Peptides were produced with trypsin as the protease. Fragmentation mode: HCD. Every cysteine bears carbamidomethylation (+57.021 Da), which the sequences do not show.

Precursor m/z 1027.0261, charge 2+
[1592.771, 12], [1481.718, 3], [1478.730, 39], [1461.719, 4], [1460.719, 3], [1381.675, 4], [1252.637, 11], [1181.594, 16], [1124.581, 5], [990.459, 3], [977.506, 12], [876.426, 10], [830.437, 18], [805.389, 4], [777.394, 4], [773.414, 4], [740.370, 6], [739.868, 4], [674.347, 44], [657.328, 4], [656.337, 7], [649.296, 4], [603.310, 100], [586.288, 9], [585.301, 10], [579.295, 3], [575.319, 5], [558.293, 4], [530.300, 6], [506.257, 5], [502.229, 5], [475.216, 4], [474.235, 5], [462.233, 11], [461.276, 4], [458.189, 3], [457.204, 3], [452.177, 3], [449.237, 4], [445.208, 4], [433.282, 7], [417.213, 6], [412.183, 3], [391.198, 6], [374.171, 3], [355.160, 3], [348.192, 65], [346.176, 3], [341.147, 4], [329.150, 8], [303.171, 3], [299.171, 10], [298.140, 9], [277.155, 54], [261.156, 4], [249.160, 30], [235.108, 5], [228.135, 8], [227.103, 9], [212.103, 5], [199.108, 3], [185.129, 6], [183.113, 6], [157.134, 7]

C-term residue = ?
K, lysine.

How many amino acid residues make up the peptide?
The peptide is 20 residues long.

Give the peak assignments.
y2 at 261.156, y4 at 449.237, y5 at 506.257, y6 at 603.310, y7 at 674.347, y8 at 773.414, y9 at 830.437, y10 at 977.506, y11 at 1124.581, y12 at 1181.594, y13 at 1252.637, y14 at 1381.675, y15 at 1478.730, y15 2+ at 739.868, y16 at 1592.771, b2 at 277.155, b3 at 348.192, b4 at 461.276, b5 at 575.319, y6-H2O at 585.301, y6-NH3 at 586.288, y7-H2O at 656.337, y15-H2O at 1460.719, b5-NH3 at 558.293, a2 at 249.160, a4 at 433.282, int(AI-CO) at 157.134, int(AI) at 185.129, int(PE-CO) at 199.108, int(NP) at 212.103, int(PE) at 227.103, int(IN) at 228.135, int(YA) at 235.108, int(PEA) at 298.140, int(AIN) at 299.171, int(NPE) at 341.147, int(PEAG) at 355.160, int(NPEA) at 412.183, int(PGTSN) at 457.204, int(YAIN) at 462.233, int(PEAGF) at 502.229, int(PEAGFF) at 649.296, y15 2+ iso1 at 740.370, y15-H2O iso1 at 1461.719

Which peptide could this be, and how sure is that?
- LYAINPEAGFFGVAPGTSNK	confident

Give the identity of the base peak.
What appears at m/z 603.310 is y6, namely the last 6 residues (PGTSNK), charge 1+.